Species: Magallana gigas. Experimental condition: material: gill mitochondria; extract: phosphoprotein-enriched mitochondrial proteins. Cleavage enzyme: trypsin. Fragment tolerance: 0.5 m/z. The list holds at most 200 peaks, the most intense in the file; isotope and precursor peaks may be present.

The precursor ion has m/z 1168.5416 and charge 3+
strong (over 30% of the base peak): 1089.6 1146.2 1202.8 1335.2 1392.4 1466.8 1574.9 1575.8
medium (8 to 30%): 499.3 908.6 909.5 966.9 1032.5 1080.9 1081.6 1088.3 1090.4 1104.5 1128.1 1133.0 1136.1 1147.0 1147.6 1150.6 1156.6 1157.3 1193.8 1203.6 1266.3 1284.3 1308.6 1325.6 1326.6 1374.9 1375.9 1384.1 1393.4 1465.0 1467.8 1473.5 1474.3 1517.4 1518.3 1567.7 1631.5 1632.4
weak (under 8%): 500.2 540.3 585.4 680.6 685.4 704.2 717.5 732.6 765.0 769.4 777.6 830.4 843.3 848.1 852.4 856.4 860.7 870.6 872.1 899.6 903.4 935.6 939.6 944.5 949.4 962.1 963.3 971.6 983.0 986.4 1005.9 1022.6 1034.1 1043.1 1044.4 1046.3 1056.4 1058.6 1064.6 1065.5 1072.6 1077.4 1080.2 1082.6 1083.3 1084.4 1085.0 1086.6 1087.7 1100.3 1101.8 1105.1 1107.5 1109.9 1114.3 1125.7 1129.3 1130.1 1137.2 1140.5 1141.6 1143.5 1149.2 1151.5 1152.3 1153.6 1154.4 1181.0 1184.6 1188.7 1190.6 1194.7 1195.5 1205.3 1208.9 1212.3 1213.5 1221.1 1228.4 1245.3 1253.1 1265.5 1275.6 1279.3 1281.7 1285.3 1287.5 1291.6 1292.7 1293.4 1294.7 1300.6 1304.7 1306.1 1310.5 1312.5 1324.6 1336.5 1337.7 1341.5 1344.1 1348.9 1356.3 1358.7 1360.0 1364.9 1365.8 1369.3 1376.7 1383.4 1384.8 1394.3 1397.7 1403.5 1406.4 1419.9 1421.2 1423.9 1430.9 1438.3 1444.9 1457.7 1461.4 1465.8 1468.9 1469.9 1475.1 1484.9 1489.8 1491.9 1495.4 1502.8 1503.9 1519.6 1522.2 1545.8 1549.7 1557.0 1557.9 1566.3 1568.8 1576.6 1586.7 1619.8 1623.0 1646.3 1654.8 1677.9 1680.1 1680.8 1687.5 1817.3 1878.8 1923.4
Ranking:
1. EIIDSYDTYLLDMDGTLWGTDHYSSIPGTPK, firm, 99%
Modified residues: none; Theoretical neutral mass: 3502.6126 Da; Intensity explained: 29%; Residues the ladder does not order: E1-I2, S5-Y6, D7-T8, D14-L17, W18-D21, Y23-I26, P27-K31
Interpreted peaks: 499.3 y5 | 949.4 y9 | 1086.6 y10 +H | 1545.8 y14 | 966.9 y18++ | 1032.5 y19++ +M | 1089.6 y20++ +D | 1146.2 y21++ +L | 1202.8 y22++ +L | 1284.3 y23++ +Y | 1392.4 y25++ +DT | 1517.4 y27++ +SY | 1574.9 y28++ +D | 1631.5 y29++ +I | 1326.6 b11 | 1308.6 b11-H2O | 500.2 y5 M+1